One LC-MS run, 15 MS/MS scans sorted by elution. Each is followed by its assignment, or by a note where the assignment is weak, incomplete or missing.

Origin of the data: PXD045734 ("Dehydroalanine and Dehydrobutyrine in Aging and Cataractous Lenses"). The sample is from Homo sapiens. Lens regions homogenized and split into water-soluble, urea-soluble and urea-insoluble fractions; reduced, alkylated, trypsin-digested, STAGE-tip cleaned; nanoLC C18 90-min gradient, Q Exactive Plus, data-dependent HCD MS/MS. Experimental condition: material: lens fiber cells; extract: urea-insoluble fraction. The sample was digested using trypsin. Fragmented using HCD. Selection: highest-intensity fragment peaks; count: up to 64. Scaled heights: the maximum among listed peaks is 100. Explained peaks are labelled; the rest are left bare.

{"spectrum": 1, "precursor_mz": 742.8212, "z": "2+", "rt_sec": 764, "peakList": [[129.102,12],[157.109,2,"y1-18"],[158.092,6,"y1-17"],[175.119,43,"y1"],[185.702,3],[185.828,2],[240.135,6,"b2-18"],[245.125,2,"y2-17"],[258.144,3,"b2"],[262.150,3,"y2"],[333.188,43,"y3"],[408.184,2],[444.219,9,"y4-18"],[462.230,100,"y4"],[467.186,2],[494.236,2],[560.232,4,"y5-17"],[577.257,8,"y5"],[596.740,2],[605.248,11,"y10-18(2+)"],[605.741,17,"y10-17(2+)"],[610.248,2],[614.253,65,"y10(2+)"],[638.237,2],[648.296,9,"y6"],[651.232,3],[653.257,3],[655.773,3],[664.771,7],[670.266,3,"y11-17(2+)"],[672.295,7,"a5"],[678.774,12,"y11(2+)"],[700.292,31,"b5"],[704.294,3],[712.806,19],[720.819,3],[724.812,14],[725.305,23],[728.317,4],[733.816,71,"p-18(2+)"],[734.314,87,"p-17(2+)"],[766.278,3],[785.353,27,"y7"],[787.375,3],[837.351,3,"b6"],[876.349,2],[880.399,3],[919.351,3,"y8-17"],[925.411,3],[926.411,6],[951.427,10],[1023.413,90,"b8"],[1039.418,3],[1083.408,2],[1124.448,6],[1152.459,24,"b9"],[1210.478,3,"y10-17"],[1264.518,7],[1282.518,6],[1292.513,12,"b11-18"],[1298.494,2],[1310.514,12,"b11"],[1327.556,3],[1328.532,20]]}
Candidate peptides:
* KEQYEHADEASR and a sodium ion in place of a proton (+21.982 Da), position not fixed by the fragments [90%]
Organism: Homo sapiens

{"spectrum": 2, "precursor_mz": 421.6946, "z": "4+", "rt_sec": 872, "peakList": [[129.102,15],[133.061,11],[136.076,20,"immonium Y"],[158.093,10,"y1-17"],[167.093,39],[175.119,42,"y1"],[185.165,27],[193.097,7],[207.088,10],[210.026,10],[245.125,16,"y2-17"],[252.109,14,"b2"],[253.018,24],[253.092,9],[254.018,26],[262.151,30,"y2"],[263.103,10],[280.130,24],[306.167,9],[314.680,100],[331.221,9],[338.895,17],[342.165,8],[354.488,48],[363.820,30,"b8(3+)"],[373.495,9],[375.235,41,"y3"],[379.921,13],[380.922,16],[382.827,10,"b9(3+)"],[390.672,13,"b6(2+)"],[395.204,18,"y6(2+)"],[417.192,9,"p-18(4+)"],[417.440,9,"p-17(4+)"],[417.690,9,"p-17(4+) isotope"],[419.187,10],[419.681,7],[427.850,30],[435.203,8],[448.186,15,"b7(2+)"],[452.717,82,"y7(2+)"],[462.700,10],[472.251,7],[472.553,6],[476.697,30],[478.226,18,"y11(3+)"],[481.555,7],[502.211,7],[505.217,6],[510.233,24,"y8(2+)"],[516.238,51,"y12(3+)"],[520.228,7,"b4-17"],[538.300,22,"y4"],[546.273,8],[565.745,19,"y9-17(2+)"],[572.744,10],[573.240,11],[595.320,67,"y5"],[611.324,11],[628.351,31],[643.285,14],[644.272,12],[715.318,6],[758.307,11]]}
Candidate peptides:
* HNERQDDH[Carbamidomethyl]GYISR [75%]
* something else [25%]

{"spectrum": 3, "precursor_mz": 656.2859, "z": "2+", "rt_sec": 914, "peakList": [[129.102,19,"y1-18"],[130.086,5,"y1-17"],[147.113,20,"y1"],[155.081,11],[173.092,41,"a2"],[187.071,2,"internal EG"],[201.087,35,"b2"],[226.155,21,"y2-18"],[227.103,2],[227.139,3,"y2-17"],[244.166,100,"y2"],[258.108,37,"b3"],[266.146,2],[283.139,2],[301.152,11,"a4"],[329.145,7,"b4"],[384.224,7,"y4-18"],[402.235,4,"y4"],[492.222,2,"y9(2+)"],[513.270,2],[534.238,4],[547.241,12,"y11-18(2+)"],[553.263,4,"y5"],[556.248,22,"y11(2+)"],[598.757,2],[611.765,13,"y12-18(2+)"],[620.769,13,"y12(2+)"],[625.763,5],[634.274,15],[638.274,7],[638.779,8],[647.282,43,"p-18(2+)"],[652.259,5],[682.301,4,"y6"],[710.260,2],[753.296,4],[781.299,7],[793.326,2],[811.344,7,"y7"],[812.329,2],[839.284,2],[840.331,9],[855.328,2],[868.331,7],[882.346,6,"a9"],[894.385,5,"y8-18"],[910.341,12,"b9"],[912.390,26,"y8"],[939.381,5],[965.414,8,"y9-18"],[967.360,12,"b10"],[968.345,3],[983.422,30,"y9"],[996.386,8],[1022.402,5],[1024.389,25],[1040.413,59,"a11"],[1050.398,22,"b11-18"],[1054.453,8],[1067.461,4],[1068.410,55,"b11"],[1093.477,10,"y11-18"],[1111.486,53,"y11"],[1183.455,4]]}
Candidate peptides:
* AEGAATEEEGTPK with a sodium ion in place of a proton (+21.982 Da) (unlocalised) [90%]
Organism: Homo sapiens

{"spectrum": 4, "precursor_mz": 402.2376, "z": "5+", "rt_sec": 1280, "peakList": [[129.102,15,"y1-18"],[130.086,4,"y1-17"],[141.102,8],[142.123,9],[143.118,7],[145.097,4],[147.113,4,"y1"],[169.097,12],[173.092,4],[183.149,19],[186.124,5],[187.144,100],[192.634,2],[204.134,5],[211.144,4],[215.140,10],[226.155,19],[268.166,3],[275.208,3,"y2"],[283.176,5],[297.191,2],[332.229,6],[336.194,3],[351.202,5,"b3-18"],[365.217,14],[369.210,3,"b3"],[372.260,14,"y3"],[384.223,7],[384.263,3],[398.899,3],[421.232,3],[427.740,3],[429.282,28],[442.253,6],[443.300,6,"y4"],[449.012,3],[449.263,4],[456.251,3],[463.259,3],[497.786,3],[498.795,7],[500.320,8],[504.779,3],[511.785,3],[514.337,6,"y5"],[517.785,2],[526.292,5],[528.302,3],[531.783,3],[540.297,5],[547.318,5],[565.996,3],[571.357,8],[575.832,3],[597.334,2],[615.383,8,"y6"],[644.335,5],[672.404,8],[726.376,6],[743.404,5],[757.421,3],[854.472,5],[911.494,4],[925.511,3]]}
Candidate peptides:
* [Carbamidomethyl]-TIPITREEKPAVTAAPKK [40%]
* TIPITREEKPAVTAAPK[Carbamidomethyl]K [20%]
* TIPITREEK[Carbamidomethyl]PAVTAAPKK [5%]
* something else [35%]
Positional isomers that this scan does not fully resolve.

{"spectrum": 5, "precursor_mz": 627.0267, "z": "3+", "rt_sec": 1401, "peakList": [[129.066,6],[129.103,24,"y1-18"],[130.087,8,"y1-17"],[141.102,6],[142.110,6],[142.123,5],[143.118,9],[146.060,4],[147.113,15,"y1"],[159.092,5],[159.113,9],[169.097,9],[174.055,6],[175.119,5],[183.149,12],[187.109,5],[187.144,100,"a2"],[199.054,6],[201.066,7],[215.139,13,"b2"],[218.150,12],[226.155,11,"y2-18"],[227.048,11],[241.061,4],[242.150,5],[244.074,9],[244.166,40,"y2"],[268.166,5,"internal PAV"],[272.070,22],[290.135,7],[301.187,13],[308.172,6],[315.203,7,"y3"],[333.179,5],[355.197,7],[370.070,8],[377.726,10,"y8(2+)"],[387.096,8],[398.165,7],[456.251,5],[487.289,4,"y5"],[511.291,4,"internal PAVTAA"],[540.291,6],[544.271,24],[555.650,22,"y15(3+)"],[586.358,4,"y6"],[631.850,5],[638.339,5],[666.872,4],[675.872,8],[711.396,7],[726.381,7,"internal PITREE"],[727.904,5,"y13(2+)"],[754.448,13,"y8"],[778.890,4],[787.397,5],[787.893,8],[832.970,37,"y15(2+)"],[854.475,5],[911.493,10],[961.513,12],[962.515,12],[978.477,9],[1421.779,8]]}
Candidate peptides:
* TIPITREEK[Carbamidomethyl]PAVTAAPK [30%]
* TIPITREE[Carbamidomethyl]KPAVTAAPK [20%]
* TIPITRE[Carbamidomethyl]EKPAVTAAPK [20%]
* something else [30%]
Positional isomers that this scan does not fully resolve.

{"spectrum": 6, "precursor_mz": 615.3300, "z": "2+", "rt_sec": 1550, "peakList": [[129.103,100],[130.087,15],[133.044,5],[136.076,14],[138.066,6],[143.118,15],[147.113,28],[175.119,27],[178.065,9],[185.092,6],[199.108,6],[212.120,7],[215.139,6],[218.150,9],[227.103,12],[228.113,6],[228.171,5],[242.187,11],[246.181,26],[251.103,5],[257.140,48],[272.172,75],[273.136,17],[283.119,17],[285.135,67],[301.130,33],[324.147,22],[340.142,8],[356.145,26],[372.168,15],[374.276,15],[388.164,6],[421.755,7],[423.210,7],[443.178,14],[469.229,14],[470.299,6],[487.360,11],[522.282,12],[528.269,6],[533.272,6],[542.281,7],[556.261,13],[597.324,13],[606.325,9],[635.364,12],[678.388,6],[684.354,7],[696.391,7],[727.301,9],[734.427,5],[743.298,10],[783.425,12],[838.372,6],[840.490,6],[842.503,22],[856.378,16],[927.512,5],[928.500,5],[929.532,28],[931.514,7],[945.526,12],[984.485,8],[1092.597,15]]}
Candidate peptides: none found

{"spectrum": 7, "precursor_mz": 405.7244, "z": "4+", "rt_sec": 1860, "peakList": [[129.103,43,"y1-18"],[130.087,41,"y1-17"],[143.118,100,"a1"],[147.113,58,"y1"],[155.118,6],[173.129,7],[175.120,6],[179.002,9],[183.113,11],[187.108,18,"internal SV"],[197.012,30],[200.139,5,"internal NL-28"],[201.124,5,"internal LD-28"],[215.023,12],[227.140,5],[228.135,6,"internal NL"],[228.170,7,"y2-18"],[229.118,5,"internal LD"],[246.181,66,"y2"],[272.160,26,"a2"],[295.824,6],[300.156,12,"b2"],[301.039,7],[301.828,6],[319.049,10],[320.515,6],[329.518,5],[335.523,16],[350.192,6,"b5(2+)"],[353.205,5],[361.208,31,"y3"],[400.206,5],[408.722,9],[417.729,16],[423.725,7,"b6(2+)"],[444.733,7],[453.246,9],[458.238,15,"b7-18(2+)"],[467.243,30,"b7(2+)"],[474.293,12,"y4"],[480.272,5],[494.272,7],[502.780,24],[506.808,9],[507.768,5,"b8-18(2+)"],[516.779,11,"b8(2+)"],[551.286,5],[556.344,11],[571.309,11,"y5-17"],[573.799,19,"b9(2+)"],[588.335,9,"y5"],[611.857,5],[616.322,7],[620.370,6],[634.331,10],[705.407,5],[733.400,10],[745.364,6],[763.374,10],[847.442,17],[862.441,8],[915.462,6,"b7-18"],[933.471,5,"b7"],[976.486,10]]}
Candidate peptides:
* [Carbamidomethyl]-LEKDRFSVNLDVK [60%]
* LE[Carbamidomethyl]KDRFSVNLDVK [5%]
* something else [35%]
Positional isomers that this scan does not fully resolve.

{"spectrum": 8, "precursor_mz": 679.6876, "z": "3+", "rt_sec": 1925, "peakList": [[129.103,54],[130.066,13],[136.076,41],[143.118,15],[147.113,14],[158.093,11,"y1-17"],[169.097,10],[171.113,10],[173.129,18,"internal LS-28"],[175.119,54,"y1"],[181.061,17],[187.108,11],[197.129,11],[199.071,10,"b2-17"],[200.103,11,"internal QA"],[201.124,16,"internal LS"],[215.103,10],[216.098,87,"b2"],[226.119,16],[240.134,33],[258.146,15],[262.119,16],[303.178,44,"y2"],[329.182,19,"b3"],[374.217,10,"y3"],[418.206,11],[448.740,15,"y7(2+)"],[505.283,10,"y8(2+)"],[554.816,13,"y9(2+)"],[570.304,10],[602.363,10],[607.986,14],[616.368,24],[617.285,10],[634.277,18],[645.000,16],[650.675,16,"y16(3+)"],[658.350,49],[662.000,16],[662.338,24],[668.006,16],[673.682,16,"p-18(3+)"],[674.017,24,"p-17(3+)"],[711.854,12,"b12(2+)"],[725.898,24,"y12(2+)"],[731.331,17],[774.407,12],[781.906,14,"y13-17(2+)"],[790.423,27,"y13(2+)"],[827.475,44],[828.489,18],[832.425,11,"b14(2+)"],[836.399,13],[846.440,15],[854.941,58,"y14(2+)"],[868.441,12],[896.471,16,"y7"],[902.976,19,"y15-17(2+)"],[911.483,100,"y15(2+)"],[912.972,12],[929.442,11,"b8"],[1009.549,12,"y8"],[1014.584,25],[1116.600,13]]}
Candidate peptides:
* SQLEEGREVLSH[Carbamidomethyl]LQAQR [75%]
* something else [25%]

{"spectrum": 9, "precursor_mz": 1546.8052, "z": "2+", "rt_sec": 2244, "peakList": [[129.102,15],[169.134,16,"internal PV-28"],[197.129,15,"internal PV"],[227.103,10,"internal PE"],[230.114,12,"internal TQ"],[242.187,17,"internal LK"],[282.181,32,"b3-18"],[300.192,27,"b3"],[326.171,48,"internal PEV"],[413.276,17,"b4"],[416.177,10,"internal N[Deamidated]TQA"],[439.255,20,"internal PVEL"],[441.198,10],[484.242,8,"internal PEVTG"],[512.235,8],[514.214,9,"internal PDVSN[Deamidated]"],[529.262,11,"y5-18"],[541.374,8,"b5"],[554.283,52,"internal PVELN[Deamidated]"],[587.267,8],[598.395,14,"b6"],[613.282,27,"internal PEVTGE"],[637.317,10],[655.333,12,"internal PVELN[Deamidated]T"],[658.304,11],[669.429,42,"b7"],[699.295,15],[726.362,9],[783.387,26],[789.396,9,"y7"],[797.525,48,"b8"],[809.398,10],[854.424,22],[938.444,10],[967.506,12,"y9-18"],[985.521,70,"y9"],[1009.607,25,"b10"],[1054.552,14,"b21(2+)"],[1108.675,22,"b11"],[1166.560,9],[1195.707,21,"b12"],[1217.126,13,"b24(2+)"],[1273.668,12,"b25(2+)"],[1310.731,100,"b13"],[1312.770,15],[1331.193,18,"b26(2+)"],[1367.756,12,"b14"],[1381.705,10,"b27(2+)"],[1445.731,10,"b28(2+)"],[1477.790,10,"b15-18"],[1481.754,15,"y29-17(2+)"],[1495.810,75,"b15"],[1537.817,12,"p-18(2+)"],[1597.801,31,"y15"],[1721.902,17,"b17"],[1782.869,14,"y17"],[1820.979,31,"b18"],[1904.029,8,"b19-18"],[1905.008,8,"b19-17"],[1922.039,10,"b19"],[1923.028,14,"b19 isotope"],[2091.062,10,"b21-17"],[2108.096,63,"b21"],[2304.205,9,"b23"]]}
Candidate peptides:
* LSVLKGAKPDVSN[Deamidated]GQPEVTGEPVELN[Deamidated]TQAL [98%]
PTMs: deamidation on N13 and deamidation on N26
Organism: Homo sapiens
Order not shown by the fragments: L1-V3, P9-D10, P16-E17, G20-E21, P22-V23, A29-L30

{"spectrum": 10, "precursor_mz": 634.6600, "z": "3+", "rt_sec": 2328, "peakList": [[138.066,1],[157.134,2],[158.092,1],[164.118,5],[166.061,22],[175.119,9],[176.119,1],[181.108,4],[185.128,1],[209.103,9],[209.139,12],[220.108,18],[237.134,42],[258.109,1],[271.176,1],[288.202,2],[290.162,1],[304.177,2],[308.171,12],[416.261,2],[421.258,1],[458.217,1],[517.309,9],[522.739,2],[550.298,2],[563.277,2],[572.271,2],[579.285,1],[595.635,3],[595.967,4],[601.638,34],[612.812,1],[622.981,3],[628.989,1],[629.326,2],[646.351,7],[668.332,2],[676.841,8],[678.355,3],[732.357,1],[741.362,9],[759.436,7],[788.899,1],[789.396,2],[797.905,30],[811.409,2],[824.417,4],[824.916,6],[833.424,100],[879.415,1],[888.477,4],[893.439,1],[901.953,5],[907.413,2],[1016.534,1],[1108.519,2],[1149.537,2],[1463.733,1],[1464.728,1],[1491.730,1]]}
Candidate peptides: unassigned

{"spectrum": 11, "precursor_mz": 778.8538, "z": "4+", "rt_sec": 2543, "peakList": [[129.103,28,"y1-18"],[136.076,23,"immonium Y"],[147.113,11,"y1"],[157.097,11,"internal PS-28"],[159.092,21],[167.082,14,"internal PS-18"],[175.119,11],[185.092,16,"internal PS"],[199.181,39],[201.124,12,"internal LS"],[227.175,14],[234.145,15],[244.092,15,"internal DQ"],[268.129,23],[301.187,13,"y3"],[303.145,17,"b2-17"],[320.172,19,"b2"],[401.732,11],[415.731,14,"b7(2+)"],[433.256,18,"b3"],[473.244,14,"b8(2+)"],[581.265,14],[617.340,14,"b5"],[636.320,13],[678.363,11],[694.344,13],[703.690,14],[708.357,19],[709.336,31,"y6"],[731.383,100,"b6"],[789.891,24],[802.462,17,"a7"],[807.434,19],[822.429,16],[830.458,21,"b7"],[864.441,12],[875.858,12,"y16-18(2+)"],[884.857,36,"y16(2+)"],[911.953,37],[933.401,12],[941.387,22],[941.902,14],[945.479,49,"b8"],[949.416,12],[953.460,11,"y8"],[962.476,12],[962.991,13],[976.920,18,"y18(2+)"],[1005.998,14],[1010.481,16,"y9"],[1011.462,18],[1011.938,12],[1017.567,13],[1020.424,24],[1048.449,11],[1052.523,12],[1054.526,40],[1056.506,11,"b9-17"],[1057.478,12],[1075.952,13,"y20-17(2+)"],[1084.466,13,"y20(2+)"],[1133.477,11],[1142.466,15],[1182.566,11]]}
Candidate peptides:
* YRLPSNVDQSALSC[Carbamidomethyl]SLSADGMLTFC[Carbamidomethyl]GPK with a potassium ion in place of a proton (+37.956 Da) (unlocalised) [90%]
Organism: Homo sapiens

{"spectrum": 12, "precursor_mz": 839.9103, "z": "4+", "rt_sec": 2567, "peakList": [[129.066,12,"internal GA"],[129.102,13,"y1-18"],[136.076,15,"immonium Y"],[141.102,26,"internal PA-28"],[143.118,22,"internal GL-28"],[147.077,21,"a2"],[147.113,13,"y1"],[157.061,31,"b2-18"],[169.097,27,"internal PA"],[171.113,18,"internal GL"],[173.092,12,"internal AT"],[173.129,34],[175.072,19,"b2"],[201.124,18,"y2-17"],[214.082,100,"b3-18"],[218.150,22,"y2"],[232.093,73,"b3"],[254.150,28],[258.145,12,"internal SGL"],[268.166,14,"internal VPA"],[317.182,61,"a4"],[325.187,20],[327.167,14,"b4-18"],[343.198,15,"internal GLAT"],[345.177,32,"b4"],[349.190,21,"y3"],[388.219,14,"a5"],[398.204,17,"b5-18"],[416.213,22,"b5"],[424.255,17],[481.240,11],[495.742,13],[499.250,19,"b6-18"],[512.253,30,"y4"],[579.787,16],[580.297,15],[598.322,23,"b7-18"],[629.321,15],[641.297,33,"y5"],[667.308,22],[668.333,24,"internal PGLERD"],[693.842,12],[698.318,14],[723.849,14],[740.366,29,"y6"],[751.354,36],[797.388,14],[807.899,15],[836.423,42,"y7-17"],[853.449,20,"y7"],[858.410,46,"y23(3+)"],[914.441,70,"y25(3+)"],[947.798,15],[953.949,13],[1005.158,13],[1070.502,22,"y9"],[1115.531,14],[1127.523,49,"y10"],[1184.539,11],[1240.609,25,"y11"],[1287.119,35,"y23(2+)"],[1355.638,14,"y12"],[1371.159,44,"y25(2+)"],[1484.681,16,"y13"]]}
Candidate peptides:
* SSGLATVPAPGLERDH[Carbamidomethyl]GAVEDLGGC[Carbamidomethyl]LVEYMAK [50%]
* SSGLATVPAPGLE[Carbamidomethyl]RDHGAVEDLGGC[Carbamidomethyl]LVEYMAK [10%]
* SSGLATVPAPGLERD[Carbamidomethyl]HGAVEDLGGC[Carbamidomethyl]LVEYMAK [5%]
* something else [35%]
Positional isomers that this scan does not fully resolve.

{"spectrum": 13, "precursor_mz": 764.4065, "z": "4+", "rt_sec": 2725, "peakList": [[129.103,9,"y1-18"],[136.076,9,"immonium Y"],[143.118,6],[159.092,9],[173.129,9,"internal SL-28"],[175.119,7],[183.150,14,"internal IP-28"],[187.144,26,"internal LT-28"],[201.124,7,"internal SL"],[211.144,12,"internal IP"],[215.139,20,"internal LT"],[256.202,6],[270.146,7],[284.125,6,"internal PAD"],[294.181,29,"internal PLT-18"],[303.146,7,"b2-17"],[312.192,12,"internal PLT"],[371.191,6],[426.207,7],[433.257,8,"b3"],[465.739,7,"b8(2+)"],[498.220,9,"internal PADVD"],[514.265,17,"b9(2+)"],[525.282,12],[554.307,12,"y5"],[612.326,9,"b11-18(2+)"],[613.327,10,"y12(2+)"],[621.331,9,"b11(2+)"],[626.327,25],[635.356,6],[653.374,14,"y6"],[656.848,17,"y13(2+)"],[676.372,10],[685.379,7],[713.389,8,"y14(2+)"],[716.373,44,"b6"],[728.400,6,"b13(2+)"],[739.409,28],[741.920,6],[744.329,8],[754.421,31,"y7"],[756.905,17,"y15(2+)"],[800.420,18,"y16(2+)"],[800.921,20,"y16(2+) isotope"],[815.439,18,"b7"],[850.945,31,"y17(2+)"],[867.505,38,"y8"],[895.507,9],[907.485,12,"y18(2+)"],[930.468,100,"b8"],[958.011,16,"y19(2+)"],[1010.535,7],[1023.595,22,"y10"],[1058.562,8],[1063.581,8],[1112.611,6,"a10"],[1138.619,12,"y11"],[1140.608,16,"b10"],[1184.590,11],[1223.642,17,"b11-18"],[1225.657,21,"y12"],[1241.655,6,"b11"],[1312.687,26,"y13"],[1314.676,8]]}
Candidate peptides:
* YRIPADVDPLTITSSLSSDGVLTVN[Ammonia-loss]GPRK [70%]
* something else [30%]

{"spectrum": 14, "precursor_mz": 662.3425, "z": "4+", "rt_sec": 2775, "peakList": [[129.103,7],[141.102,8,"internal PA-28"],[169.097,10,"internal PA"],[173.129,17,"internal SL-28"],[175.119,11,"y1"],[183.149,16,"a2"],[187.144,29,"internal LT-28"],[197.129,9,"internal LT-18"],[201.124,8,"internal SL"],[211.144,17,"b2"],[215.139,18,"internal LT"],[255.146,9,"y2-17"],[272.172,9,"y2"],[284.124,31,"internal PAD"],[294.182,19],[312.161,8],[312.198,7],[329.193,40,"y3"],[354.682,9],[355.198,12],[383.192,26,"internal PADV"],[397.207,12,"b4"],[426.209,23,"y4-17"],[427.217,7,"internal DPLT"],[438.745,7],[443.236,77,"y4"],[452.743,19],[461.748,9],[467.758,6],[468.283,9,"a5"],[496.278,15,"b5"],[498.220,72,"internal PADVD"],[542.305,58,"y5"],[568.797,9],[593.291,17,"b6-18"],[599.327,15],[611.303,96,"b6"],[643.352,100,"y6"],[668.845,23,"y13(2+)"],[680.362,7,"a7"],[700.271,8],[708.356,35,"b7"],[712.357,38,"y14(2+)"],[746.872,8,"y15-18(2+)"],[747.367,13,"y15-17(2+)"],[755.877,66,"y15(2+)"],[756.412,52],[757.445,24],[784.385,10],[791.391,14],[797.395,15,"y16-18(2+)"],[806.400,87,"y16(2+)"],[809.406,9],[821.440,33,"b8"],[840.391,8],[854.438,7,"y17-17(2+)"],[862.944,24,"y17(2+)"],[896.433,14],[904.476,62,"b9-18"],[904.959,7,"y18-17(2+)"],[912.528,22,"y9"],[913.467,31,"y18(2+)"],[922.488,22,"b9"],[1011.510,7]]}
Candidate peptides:
* IPADVDPLTITSSLSSDGVLTVNGPR with a sodium ion in place of a proton (+21.982 Da) (unlocalised) [90%]
Organism: Homo sapiens

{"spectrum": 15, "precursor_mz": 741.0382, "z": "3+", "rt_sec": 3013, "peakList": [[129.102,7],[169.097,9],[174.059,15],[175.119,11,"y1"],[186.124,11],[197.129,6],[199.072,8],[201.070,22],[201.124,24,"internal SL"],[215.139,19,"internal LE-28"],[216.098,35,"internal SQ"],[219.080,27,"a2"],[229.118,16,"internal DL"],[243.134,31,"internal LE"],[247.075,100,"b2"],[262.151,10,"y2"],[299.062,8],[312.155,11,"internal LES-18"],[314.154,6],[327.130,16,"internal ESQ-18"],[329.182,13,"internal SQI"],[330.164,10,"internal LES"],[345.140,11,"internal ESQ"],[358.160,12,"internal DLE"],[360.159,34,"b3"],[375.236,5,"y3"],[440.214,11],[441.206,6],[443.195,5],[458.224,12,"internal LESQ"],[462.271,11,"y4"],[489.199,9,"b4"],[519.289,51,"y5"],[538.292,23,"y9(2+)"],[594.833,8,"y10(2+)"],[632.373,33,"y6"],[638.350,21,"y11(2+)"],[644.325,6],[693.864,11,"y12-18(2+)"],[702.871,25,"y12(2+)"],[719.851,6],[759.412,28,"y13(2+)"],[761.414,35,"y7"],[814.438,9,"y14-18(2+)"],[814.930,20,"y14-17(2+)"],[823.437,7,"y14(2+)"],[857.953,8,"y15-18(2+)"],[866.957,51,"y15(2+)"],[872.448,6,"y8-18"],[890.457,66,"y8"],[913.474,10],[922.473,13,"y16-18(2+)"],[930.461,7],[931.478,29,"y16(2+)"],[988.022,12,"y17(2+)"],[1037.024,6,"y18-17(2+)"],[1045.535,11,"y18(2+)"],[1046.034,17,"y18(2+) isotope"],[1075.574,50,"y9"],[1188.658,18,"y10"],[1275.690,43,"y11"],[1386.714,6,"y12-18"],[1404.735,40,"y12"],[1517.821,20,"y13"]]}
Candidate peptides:
* MDLESQIESLK[Carbamidomethyl]EELGSLSR [75%]
* something else [25%]